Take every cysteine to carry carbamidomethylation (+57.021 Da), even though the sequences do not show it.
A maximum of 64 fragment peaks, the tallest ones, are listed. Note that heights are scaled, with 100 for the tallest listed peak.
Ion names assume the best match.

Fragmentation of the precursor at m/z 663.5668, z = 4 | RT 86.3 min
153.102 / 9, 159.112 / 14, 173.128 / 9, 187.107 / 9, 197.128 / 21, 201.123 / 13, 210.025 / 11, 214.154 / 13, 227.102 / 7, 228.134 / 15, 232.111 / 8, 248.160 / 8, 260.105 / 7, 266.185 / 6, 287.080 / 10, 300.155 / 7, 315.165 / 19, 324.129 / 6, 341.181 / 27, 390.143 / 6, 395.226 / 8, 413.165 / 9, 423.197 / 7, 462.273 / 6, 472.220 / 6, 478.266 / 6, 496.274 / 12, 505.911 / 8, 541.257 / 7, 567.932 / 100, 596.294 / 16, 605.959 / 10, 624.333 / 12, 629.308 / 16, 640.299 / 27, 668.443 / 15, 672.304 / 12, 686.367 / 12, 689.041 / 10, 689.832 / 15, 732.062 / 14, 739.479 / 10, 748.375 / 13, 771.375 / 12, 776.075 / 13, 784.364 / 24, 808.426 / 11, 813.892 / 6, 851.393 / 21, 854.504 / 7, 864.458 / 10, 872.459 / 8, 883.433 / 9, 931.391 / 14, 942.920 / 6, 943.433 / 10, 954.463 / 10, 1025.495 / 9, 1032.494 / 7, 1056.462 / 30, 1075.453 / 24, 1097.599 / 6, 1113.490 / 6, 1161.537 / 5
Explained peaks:
462.27	y4
686.37	y6
872.46	y8
1032.49	y9
1161.54	y10
942.92	y16^2
201.12	b2
173.13	a2
Possible identities:
* ISVQIPEADKDMYECSVSHAMLK 0.90
Mods: only the fixed ones
Cleavages seen: 7 of 22
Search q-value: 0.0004
From protein: MHC class I antigen (Sasa-ZBA, D0UGE1)
Residues: 276-298
Species: Salmo salar
Measured neutral mass: 2650.238 Da

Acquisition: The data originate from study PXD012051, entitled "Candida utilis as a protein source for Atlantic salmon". Biological source: Salmo salar. The sample: material: blood plasma. The proteins underwent trypsin digestion. MS used: Q Exactive.